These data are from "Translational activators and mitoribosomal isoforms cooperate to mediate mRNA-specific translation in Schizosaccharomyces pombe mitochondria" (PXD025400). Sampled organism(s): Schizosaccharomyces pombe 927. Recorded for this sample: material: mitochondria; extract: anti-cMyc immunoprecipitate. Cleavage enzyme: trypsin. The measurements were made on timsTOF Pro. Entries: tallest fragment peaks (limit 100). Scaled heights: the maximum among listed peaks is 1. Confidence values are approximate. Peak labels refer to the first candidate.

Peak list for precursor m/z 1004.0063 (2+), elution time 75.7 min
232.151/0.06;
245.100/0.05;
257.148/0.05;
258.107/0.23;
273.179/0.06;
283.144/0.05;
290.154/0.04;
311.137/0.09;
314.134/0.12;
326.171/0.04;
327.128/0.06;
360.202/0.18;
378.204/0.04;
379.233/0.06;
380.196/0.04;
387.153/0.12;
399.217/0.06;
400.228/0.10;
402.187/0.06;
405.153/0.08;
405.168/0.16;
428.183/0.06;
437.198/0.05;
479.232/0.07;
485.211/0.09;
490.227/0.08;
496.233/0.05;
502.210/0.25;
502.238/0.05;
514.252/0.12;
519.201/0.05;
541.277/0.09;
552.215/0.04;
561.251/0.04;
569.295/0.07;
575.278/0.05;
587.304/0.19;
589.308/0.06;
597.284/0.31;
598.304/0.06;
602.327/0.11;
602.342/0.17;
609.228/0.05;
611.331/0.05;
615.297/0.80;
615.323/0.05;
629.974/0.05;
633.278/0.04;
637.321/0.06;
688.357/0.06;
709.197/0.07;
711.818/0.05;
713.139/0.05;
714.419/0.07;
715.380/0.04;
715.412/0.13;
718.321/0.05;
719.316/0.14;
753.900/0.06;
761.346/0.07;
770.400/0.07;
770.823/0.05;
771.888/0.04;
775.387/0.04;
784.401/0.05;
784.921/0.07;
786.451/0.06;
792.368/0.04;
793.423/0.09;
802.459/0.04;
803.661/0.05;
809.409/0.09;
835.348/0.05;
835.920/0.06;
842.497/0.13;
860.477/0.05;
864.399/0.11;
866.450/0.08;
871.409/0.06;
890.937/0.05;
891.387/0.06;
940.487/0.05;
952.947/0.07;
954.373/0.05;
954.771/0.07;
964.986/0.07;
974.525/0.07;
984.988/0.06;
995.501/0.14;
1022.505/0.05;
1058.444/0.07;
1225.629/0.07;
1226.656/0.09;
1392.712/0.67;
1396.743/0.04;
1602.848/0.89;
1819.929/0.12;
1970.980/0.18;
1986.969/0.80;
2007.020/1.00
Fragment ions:
360.202 y_3
602.327 y_5
715.412 y_6
786.451 y_7
974.525 y_9
569.295 y_10++
1392.712 y_13
1602.848 y_15
866.450 y_16++
405.168 b_4
502.210 b_5
615.297 b_6
688.357 y_13-NH3++
793.423 y_15-NH3++
258.107 b_3-H2O
387.153 b_4-H2O
597.284 b_6-H2O
587.304 a_6
995.501 precursor-NH3++
314.134 internal SEP
379.233 internal PLPA
Candidates:
1. TSSEPLPASYSTALLEQGR [high, 99%]
PTMs: none; Molecular formula: C86H139N23O32; Monoisotopic mass: 2005.9956 Da; Share of listed intensity explained: 41%; Backbone bonds with an ion: 10 of 18; Protein's organism: Schizosaccharomyces pombe; Precursor neutral mass: 2005.998 Da